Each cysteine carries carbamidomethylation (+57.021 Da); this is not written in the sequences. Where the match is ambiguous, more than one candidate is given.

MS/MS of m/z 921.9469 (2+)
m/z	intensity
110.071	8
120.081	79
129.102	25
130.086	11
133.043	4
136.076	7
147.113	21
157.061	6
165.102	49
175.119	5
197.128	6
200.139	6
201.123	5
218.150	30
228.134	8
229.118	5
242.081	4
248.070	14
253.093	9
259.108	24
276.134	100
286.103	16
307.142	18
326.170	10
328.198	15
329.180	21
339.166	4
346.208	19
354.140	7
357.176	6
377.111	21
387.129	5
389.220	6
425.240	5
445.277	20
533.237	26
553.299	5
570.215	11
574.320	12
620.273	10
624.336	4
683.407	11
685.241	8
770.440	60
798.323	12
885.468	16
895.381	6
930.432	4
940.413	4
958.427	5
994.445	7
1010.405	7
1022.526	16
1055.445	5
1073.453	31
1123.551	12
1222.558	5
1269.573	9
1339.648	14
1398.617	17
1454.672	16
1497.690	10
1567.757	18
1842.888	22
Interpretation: FQIDSETHDPVEVQAK
Posterior probability: 99%
PTMs: none
Matched intensity: 73%
Neutral mass: 1841.879 Da
Fragment annotation:
110.07	immonium H
120.08	immonium F
129.10	y1-H2O+
130.09	y1-NH3+
147.11	y1+
197.13	internal PV
200.14	y2-H2O+
201.12	y2-NH3+
218.15	y2+
228.13	internal VQ
229.12	internal ID
253.09	internal HD
259.11	b2-NH3+
276.13	b2+
326.17	internal PVE
328.20	y3-H2O+
329.18	y3-NH3+
346.21	y3+
354.14	internal THD
357.18	internal QID
389.22	b3+
425.24	internal PVEV
445.28	y4+
553.30	internal PVEVQ
574.32	y5+
624.34	internal PVEVQA
770.44	y7+
885.47	y8+
930.43	a8+
940.41	b8-H2O+
958.43	b8+
1022.53	y9+
1055.45	b9-H2O+
1073.45	b9+
1269.57	b11+
1339.65	y12+
1398.62	b12+
1454.67	y13+
1497.69	b13+
1567.76	y14+
1842.89	precursor+

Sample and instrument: The study covers Spodoptera frugiperda and Trichoplusia ni. Experimental condition: strain: Sf21; material: cells; extract: tryptic peptides, high pH reversed-phase prefractionated; method: MaxQuant Andromeda peak list, HCD FTMS. The digestion used trypsin. The software merged each recognised isotope cluster into one peak at charge 1.